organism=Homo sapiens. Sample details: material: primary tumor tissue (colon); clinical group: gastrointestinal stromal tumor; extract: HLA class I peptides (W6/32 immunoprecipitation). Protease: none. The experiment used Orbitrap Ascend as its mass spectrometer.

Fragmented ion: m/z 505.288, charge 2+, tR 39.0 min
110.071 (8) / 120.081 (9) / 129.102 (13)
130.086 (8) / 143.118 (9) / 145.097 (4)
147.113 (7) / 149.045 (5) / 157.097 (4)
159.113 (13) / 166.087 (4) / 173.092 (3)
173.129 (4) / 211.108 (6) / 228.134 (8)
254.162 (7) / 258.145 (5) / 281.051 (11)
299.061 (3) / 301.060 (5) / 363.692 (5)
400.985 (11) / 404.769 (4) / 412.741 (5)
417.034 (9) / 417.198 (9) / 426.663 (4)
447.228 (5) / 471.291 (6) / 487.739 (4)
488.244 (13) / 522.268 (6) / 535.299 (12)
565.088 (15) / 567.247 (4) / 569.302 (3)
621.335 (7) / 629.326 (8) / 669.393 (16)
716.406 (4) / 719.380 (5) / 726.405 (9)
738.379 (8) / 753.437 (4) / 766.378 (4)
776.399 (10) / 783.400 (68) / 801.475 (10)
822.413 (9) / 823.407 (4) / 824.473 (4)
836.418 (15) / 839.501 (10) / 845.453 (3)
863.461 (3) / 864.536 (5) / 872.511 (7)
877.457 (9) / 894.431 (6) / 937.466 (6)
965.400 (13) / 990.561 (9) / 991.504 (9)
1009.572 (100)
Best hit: HAVDVVLEK
Probability: 90%
Mods: none
Formula: C45H76N12O14
Share of listed intensity explained: 29%
Backbone bonds with an ion: 5 of 8
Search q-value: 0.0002
From protein: Perilipin-5 (PLIN5, Q00G26)
Position in protein: 149-157
Protein's organism: Homo sapiens
Order taken from the database: V3-V5, L7-E8
Annotated peaks:
110.071 (8) [Imm-H] / 120.081 (9) [none] / 129.102 (13) [y1-18]
130.086 (8) [y1-17] / 143.118 (9) [none] / 145.097 (4) [none]
147.113 (7) [y1] / 149.045 (5) [none] / 157.097 (4) [none]
159.113 (13) [none] / 166.087 (4) [none] / 173.092 (3) [none]
173.129 (4) [none] / 211.108 (6) [none] / 228.134 (8) [none]
254.162 (7) [none] / 258.145 (5) [y2-18] / 281.051 (11) [none]
299.061 (3) [none] / 301.060 (5) [none] / 363.692 (5) [none]
400.985 (11) [none] / 404.769 (4) [none] / 412.741 (5) [none]
417.034 (9) [none] / 417.198 (9) [none] / 426.663 (4) [none]
447.228 (5) [none] / 471.291 (6) [none] / 487.739 (4) [none]
488.244 (13) [none] / 522.268 (6) [b5] / 535.299 (12) [none]
565.088 (15) [none] / 567.247 (4) [none] / 569.302 (3) [none]
621.335 (7) [b6] / 629.326 (8) [none] / 669.393 (16) [none]
716.406 (4) [b7-18] / 719.380 (5) [none] / 726.405 (9) [none]
738.379 (8) [none] / 753.437 (4) [none] / 766.378 (4) [none]
776.399 (10) [none] / 783.400 (68) [none] / 801.475 (10) [y7]
822.413 (9) [none] / 823.407 (4) [none] / 824.473 (4) [none]
836.418 (15) [none] / 839.501 (10) [none] / 845.453 (3) [b8-18]
863.461 (3) [b8] / 864.536 (5) [none] / 872.511 (7) [y8]
877.457 (9) [none] / 894.431 (6) [none] / 937.466 (6) [none]
965.400 (13) [none] / 990.561 (9) [none] / 991.504 (9) [none]
1009.572 (100) [p]